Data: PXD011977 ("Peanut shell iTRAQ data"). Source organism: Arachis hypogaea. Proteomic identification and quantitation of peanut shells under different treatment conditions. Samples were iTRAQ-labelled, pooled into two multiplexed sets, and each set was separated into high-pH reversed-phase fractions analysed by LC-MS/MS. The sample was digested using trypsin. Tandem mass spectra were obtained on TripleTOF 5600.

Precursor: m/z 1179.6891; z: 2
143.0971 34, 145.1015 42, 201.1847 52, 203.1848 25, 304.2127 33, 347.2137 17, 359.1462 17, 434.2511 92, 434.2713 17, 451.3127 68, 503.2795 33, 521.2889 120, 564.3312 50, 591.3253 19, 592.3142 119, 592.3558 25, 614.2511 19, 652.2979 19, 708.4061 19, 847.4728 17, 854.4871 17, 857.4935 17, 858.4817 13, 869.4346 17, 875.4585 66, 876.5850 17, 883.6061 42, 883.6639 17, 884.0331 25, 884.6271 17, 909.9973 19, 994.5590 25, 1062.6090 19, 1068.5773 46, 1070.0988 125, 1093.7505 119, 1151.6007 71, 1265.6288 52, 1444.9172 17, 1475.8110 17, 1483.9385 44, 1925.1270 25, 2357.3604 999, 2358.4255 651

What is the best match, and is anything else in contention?
[+304.2054]-ESAPSVFENPIK[+304.2054]K[+304.2054] (confidence 99%)

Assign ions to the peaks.
b2	521.29
y4	1093.75
b3	592.31
b1	434.25
b8	1151.60
y1	451.31
b9	1265.63
a3	564.33
y7	1483.94
y2	883.61
b2-H2O	503.28
y10(2+)	884.03
y12	1925.13